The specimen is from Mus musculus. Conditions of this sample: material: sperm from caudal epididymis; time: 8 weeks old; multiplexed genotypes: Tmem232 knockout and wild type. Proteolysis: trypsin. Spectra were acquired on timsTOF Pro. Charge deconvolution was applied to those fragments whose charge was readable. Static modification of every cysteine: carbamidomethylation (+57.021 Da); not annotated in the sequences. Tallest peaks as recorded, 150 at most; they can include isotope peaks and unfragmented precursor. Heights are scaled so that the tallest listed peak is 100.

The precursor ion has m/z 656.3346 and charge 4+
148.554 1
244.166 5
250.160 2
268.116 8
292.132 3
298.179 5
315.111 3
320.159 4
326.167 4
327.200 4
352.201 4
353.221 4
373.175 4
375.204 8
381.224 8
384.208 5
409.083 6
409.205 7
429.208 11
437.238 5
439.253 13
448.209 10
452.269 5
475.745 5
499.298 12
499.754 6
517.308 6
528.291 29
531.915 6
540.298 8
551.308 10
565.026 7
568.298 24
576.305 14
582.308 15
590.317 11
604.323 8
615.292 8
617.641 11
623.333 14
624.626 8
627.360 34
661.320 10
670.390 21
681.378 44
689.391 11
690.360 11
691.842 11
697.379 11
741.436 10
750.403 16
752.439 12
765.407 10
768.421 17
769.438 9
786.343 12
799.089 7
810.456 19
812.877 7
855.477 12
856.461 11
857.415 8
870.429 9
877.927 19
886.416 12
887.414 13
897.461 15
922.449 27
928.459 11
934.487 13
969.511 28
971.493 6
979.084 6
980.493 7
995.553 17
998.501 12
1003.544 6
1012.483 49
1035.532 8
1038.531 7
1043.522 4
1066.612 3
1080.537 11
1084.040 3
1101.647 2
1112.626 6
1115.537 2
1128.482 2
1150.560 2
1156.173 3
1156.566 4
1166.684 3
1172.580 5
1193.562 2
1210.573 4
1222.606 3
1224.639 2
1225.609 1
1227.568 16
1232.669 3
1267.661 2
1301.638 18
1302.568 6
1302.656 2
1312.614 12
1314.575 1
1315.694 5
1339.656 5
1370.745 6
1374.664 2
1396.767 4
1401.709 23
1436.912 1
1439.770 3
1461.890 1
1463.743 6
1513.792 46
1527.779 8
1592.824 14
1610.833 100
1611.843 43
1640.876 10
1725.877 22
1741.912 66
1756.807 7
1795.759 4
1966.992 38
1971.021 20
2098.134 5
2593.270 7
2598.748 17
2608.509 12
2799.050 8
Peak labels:
mz,ion
439.25,b4
568.30,b5
590.32,y5
681.38,b6
691.84,y13-H2O++
750.40,b7-H2O
768.42,b7
870.43,b16-H2O++
897.46,b8
922.45,y9
971.49,y18++
1012.48,b9
1035.53,y10
1084.04,y20-NH3++
1172.58,y11
1222.61,b11
1301.64,y12
1513.79,y14
1592.82,y15-H2O
1610.83,y15
1611.84,y15 13C
1725.88,y16
Candidate sequences:
  VPLEELSEDPIVEHLGSSTEEGKK [0.98]
Calculated monoisotopic mass: 2621.3072 Da | Precursor mass error: +0.8 ppm | Intensity explained: 33% | Cleavages seen: 13 of 23 | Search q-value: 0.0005 | Source protein: tRNA (guanine-N(7)-)-methyltransferase (Mettl1, Q9Z120) | Location: 214-237 | Precursor neutral mass: 2621.309 Da | Residues the ladder does not order: V1-E4, G16-T19, E20-K24